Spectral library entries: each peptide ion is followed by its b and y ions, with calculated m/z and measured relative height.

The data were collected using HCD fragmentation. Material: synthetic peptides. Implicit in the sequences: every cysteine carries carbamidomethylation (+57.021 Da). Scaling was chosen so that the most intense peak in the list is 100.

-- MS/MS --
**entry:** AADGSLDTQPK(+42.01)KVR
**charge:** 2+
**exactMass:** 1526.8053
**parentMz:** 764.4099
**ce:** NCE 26
143.081; 4 (b2) | 175.119; 15 (y1) |
258.108; 4 (b3) | 274.187; 12 (y2) |
402.162; 11 (b5) | 402.282; 11 (y3) |
449.777; 4 (y7^2+) | 507.291; 4 (y8^2+) |
515.246; 4 (b6) | 563.833; 18 (y9^2+) |
607.349; 14 (y10^2+) | 630.273; 17 (b7) |
635.859; 100 (y11^2+) | 669.441; 83 (y5) |
693.373; 66 (y12^2+) | 728.891; 15 (y13^2+) |
731.321; 3 (b8) | 797.499; 19 (y6) |
859.379; 10 (b9) | 898.547; 50 (y7) |
1013.574; 61 (y8) | 1126.658; 22 (y9) |
1213.690; 4 (y10) | 1270.711; 9 (y11) |
1353.701; 5 (b13) | 1385.738; 4 (y12)

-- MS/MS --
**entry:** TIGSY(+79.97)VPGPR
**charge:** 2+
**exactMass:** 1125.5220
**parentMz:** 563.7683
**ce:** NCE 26
175.119; 2 (y1) | 215.139; 23 (b2) |
272.160; 7 (b3) | 426.246; 13 (y4) |
428.192; 1 (y7^2+) | 456.702; 12 (y8^2+) |
513.244; 5 (y9^2+) | 525.314; 3 (y5) |
768.344; 6 (y6) | 855.365; 7 (b8) |
912.398; 100 (y8)

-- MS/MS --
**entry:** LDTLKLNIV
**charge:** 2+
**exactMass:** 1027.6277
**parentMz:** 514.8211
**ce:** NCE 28
118.086; 38 (y1) | 229.118; 50 (b2) |
231.170; 12 (y2) | 330.166; 13 (b3) |
399.740; 10 (b7^2+) | 400.766; 1 (y7^2+) |
443.250; 4 (b4) | 571.345; 8 (b5) |
586.392; 19 (y5) | 684.429; 17 (b6) |
699.476; 14 (y6) | 798.472; 100 (b7) |
800.524; 59 (y7) | 911.556; 43 (b8) |
915.551; 29 (y8)

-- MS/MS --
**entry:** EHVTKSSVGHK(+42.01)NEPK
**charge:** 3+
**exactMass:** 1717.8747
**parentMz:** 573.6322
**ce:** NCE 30
147.113; 4 (y1) | 244.166; 59 (y2) |
267.109; 63 (b2) | 366.177; 26 (b3) |
397.711; 8 (y6^2+) | 426.222; 9 (y7^2+) |
475.756; 8 (y8^2+) | 487.251; 6 (y4) |
562.788; 14 (y10^2+) | 626.836; 17 (y11^2+) |
657.357; 19 (y5) | 673.844; 13 (b12^2+) |
677.360; 70 (y12^2+) | 726.894; 100 (y13^2+) |
738.365; 36 (b13^2+) | 851.437; 19 (y7) |
1124.569; 5 (y10)

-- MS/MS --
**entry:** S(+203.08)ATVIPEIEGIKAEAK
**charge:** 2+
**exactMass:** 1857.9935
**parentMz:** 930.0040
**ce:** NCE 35
147.113; 2 (y1) | 218.150; 4 (y2) |
347.193; 1 (y3) | 418.230; 6 (y4) |
479.782; 1 (y9^2+) | 546.325; 21 (y5) |
592.830; 13 (y11^2+) | 649.372; 3 (y12^2+) |
659.409; 4 (y6) | 716.430; 20 (y7) |
845.473; 11 (y8) | 958.557; 11 (y9) |
1087.599; 4 (y10) | 1184.652; 100 (y11) |
1297.736; 10 (y12) | 1396.805; 2 (y13)

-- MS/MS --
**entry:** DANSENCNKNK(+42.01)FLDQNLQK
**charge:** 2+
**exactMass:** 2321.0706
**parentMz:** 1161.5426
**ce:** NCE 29
147.113; 10 (y1) | 187.071; 8 (b2) |
275.171; 64 (y2) | 301.114; 14 (b3) |
388.146; 12 (b4) | 388.255; 49 (y3) |
502.298; 63 (y4) | 630.357; 100 (y5) |
631.232; 9 (b6) | 659.278; 11 (b11^2+) |
745.384; 79 (y6) | 791.262; 23 (b7) |
846.430; 8 (y13^2+) | 858.468; 66 (y7) |
903.452; 42 (y14^2+) | 910.897; 9 (b15^2+) |
967.919; 23 (b16^2+) | 1005.536; 74 (y8) |
1011.489; 27 (y16^2+) | 1068.511; 11 (y17^2+) |
1104.029; 28 (y18^2+) | 1147.443; 13 (b10) |
1175.642; 38 (y9) | 1289.685; 47 (y10) |
1317.549; 38 (b11) | 1531.823; 9 (y12) |
1692.728; 9 (b14)

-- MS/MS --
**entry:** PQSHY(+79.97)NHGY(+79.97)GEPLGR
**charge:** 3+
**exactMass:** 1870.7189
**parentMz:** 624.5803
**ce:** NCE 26
175.119; 3 (y1) | 226.119; 26 (b2) |
232.140; 3 (y2) | 313.151; 10 (b3) |
442.277; 24 (y4) | 464.700; 4 (y8^2+) |
472.674; 23 (b7^2+) | 501.185; 10 (b8^2+) |
533.229; 6 (y9^2+) | 622.700; 16 (b9^2+) |
628.341; 14 (y6) | 651.210; 4 (b10^2+) |
711.766; 18 (y11^2+) | 715.732; 24 (b11^2+) |
780.295; 20 (y12^2+) | 807.282; 5 (b6) |
820.800; 4 (b13^2+) | 823.811; 100 (y13^2+) |
871.371; 10 (y7) | 928.392; 27 (y8) |
944.341; 5 (b7)